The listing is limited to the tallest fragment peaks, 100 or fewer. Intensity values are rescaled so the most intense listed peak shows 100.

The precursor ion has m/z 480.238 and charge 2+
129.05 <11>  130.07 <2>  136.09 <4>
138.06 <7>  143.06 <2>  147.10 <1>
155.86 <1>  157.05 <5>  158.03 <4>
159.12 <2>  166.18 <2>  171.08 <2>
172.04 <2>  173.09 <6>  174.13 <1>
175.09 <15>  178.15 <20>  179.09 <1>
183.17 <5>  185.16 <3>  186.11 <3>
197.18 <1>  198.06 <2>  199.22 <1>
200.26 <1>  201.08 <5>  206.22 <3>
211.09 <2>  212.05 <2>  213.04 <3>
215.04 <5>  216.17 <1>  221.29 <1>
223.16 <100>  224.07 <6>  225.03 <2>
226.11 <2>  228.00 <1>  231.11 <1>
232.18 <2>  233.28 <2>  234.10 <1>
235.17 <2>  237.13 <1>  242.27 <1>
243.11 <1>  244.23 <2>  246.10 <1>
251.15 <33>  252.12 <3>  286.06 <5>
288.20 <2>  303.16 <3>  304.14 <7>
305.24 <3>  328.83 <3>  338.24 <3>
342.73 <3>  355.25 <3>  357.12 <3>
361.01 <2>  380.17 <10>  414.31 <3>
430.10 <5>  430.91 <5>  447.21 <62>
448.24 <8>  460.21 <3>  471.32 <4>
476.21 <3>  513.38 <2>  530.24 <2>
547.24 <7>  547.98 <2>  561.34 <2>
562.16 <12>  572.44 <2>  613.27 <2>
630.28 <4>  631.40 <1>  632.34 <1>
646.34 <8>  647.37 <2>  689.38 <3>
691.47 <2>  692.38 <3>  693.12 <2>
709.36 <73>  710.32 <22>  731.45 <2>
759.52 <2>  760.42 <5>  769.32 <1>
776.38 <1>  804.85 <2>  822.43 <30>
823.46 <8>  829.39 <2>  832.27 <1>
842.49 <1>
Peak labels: y1-H2O (157.05), y1 (175.09), a2 (223.16), y2 (232.18), b2 (251.15), y3 (303.16), b3-H2O (380.17), y5 (447.21), y5 13C (448.24), y6 (562.16), y7-NH3 (692.38), y7 (709.36), y8 (822.43), y8 13C (823.46)
Best candidate: HIFDGSAGR
Confidence: almost certain
Molecular formula: C41H62N14O13
Calculated monoisotopic mass: 958.4621 Da
Intensity explained: 57%
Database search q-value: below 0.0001
Measured neutral mass: 958.461 Da

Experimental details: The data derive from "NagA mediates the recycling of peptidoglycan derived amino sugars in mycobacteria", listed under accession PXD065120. The analysed material came from Mycolicibacterium smegmatis. Experimental condition: material: whole cells; medium: Middlebrook 7H9; time: mid-exponential phase (OD600 0.8); genotype: nagA deletion mutant. Protein cleavage by trypsin. Instrument of acquisition: Orbitrap Fusion. Expect fragment mass errors of up to 0.5 m/z.